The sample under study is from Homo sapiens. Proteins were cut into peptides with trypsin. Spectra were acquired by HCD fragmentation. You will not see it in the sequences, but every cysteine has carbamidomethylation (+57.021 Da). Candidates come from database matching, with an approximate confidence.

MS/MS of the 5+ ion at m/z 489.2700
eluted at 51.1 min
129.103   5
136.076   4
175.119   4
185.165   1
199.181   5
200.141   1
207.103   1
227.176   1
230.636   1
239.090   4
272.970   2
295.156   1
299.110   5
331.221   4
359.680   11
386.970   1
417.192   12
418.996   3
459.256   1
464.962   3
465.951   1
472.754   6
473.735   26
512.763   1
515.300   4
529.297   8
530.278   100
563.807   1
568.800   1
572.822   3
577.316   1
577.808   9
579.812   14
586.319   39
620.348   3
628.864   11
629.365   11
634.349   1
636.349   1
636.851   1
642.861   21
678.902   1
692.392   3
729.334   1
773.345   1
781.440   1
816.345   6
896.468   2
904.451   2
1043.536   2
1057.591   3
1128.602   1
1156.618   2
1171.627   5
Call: KFSVRYYLNLVLIDEEERR
Assignment confidence: high
Mods: none
Calculated mass: 2441.3067 Da
Protein: Vacuolar protein sorting-associated protein 26B (VPS26B, Q4G0F5)
Protein positions: 265-283
Measured neutral mass: 2441.314 Da
Fragment annotation: y1 (175.119), y2 (331.221), y3++ (230.636), y4++ (295.156), y5++ (359.680), y6++ (417.192), y7++ (473.735), y8++ (530.278), y9++ (579.812), y10++ (636.349), b6 (781.440), b7++ (472.754), b8 (1057.591), b8++ (529.297), b9 (1171.627), b9++ (586.319), b10++ (642.861), b11++ (692.392), y6-NH3 (816.345), b9-H2O++ (577.316), b9-NH3++ (577.808), b10-NH3++ (634.349), internal-LI-CO (199.181), internal-LI (227.176), imm Y (136.076), y10++ isotope (636.851)